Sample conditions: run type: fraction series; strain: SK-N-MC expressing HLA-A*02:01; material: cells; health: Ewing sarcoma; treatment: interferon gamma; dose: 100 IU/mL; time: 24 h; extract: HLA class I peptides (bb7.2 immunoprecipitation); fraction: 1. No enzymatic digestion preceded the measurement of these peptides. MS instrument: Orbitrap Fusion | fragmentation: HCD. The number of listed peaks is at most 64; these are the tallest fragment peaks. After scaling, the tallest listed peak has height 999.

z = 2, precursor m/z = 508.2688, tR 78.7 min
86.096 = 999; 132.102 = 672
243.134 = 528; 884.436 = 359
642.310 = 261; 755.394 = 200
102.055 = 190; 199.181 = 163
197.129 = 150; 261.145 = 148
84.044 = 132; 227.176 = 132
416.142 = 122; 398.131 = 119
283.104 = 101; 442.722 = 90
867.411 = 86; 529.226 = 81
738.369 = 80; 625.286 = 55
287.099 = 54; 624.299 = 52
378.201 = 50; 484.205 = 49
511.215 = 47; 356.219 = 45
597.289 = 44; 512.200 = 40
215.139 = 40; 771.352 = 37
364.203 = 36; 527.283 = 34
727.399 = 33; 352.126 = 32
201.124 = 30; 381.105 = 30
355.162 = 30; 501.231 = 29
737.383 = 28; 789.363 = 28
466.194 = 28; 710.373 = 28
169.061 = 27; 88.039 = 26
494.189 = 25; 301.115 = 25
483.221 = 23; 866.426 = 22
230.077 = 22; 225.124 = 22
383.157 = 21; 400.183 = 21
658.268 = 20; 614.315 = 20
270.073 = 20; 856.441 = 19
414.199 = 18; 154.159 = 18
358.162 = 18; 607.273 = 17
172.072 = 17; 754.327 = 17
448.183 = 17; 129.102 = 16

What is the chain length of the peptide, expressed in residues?
9 amino acid residues.

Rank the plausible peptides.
{"ILEGNDIEL": "99%"}

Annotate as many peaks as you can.
86.096 is immonium L/I; 132.102 is y1; 243.134 is y2-H2O; 884.436 is b8; 642.310 is b6; 755.394 is b7; 102.055 is immonium E; 199.181 is a2; 261.145 is y2; 84.044 is immonium E-H2O; 227.176 is b2; 416.142 is int EGND; 283.104 is int EGN-H2O; 867.411 is b8-NH3; 738.369 is b7-NH3; 625.286 is b6-NH3; 287.099 is int GND; 624.299 is b6-H2O; 356.219 is b3; 771.352 is y7-H2O; 527.283 is b5; 727.399 is a7; 737.383 is b7-H2O; 789.363 is y7; 88.039 is immonium D; 301.115 is int EGN; 866.426 is b8-H2O; 230.077 is int ND; 400.183 is int GNDI; 614.315 is a6; 856.441 is a8; 414.199 is int LEGN; 358.162 is int DIE; 172.072 is int GN

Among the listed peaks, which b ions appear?
b2, b3, b5, b6, b7 and b8.

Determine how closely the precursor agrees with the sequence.
Using the theoretical m/z of 508.2689, one obtains an error of -0.3 ppm.